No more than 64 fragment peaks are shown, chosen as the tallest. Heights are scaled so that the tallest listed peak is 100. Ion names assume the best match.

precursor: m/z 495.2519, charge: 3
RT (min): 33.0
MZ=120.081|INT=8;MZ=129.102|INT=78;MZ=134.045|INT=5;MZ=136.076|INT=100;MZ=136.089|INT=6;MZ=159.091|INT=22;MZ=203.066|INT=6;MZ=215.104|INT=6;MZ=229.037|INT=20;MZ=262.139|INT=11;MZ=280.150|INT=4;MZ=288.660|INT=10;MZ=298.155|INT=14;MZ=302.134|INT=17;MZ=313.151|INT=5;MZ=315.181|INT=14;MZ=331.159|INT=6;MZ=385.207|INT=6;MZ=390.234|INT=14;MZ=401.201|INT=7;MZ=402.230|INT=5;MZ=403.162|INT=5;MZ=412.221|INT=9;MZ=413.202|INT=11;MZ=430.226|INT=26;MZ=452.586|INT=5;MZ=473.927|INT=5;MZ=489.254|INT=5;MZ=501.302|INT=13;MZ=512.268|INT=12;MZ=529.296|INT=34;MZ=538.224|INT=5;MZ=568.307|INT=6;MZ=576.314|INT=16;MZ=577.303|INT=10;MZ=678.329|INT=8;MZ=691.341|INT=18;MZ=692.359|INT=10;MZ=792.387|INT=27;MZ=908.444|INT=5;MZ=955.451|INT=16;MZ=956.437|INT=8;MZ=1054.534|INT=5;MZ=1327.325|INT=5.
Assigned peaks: 134.045 (y1); 136.076 (imm(Y)); 159.091 (imm(W)); 203.066 (internal SD); 215.104 (internal DV); 262.139 (y2); 280.150 (y4-NH3++); 288.660 (y4++); 302.134 (internal SDV); 313.151 (b3-H2O); 315.181 (internal WK); 331.159 (b3); 390.234 (y3); 401.201 (internal SDVV); 403.162 (internal TDW); 412.221 (b4-H2O); 413.202 (b4-NH3); 430.226 (b4); 489.254 (parent-H2O+++); 501.302 (a5); 512.268 (b5-NH3); 529.296 (b5); 576.314 (y4); 577.303 (y9++); 678.329 (y11++); 691.341 (y5); 692.359 (b6); 792.387 (y6); 908.444 (b8); 955.451 (y7); 1054.534 (y8)
Ranked matches:
1. KSDVVYTDWKKD 0.99
Elemental formula: C67H102N16O22
Matched intensity: 73%
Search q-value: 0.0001
From protein: Alpha-1-acid glycoprotein 1 (ORM1, P02763)
Location: 170-181
Measured neutral mass: 1482.734 Da
Order taken from the database: S2-D3

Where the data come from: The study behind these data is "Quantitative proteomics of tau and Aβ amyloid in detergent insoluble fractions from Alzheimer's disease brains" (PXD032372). The sample originates from Homo sapiens. 1% sarkosyl extraction of frontal cortex, 100,000g pellet, trypsin or Lys-N digestion, stable isotope labelled standards, label-free LC-MS/MS on Orbitrap. Sample details: material: frontal cortex; clinical group: Alzheimer's disease. Protease for the digest: Lys-N. The instrument in this experiment was Orbitrap Eclipse; ions were fragmented by HCD.